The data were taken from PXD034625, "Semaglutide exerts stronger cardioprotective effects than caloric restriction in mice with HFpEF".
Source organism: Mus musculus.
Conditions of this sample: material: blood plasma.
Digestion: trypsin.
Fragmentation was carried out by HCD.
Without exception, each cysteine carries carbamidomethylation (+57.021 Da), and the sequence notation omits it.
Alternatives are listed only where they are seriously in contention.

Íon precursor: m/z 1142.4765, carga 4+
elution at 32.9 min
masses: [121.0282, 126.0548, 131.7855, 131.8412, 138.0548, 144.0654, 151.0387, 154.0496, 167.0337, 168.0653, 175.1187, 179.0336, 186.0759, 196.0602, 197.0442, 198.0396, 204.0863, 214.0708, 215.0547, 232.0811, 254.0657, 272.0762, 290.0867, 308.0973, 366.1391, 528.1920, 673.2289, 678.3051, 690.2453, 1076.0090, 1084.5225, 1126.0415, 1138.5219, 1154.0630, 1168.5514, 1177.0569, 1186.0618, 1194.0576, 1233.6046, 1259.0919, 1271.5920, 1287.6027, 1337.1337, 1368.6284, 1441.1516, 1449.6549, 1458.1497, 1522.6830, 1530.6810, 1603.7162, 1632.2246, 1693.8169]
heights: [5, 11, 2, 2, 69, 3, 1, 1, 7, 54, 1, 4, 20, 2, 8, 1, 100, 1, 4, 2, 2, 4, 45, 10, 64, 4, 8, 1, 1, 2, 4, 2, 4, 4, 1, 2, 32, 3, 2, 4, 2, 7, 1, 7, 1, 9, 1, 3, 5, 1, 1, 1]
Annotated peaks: nothing assigned
Putative IDs: unidentified